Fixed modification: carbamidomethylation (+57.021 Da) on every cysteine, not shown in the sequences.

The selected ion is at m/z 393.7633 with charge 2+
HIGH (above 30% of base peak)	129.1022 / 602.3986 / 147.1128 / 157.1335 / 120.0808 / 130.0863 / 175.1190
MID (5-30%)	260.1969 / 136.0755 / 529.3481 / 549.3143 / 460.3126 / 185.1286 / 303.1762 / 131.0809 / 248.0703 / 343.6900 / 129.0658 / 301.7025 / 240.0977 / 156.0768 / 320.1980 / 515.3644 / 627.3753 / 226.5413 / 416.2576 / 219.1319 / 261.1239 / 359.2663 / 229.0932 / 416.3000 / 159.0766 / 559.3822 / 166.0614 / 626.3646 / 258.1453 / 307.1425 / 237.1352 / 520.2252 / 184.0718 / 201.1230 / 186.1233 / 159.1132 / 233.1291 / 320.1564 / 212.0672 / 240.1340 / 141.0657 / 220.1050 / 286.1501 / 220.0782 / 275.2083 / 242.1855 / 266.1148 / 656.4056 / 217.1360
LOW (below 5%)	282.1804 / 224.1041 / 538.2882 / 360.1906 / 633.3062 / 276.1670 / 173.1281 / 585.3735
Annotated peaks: 175.12 -> y1 +R; 416.30 -> y3 +LK; 515.36 -> y4 +V; 602.40 -> y5 +S; 301.70 -> y5++; 185.13 -> b2 +AI; 585.37 -> y5-NH3; 157.13 -> a2
Rank 1: AISVLKR, probable, 85%
Modifications: none; Chemical formula: C35H67N11O9; Precursor error: -0.4 ppm; Bonds covered: 4 of 6; Protein's organism: Fervidobacterium pennivorans; Neutral mass: 785.512 Da; Order not shown by the fragments: A1-I2, L5-K6

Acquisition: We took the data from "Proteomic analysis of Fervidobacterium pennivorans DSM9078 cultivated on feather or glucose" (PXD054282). Taxonomy: Fervidobacterium pennivorans DSM 9078. The sample: strain: DSM 9078; genome: CP003260. The peptides result from digestion with trypsin. The data come from Orbitrap Exploris 480.